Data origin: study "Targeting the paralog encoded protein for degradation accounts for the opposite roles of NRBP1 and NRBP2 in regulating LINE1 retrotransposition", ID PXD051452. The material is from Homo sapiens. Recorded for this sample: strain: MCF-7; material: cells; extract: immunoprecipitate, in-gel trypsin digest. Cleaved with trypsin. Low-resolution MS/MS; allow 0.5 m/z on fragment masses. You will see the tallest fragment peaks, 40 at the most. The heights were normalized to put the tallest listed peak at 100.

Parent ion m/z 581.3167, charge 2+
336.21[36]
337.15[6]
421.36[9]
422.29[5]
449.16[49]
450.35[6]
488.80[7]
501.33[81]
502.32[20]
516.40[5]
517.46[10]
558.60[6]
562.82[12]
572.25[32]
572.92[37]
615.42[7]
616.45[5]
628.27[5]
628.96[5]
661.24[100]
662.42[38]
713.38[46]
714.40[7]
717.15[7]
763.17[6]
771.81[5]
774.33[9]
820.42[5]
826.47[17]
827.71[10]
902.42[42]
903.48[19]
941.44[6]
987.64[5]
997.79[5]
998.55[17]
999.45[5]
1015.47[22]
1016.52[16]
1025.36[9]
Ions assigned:
501.33  y4
713.38  y6 +PD
826.47  y7 +L
941.44  y8 +D
998.55  y9 +G
336.21  b3 +(+26)-HGD
449.16  b4 +L
661.24  b6 +PD
774.33  b7 +I
902.42  b8 +Q
1015.47  b9 +I
572.25  parent-H2O 2+
450.35  b4 iso1
502.32  y4 iso1
662.42  b6 iso1
714.40  y6 iso1
903.48  b8 iso1
999.45  y9 iso1
1016.52  b9 iso1
Putative IDs:
1. (+26)-HGDLPDIQIK (highly likely)
Precursor error: -0.1 ppm
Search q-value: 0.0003
Species: Homo sapiens
Neutral mass: 1160.619 Da